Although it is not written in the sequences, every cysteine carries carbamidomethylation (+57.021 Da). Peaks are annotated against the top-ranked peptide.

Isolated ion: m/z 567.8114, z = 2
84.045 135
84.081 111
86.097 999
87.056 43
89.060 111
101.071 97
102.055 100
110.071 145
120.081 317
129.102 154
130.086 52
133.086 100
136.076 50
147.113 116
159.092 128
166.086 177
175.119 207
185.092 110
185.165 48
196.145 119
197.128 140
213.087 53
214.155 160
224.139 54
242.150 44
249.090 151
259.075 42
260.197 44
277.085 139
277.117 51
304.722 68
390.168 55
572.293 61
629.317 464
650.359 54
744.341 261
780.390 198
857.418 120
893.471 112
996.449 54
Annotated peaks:
147.113,y1
260.197,y2
780.390,y7
893.471,y8
242.150,b2
129.102,y1-H2O
130.086,y1-NH3
224.139,b2-H2O
857.418,b8-H2O
101.071,a1
214.155,a2
84.045,imm. Q-NH3
84.081,imm. K-NH3
86.097,imm. L/I
87.056,imm. N
120.081,imm. F
Call: QLLGDSNFLK
How sure: probable
Modified residues: none
Molecular formula: C51H83N13O16
Intensity explained: 49%
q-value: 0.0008
Protein: Dynein axonemal heavy chain 6 (DNAH6, Q9C0G6)
Position in protein: 2830-2839
Organism: Homo sapiens
Precursor neutral mass: 1133.608 Da
Order not fixed by the main ion series: Q1-L2, G4-F8

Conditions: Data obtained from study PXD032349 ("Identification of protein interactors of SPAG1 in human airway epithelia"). Sample origin: Homo sapiens. Peptides were produced with trypsin as the protease. How were the spectra acquired? On Q Exactive HF, using HCD.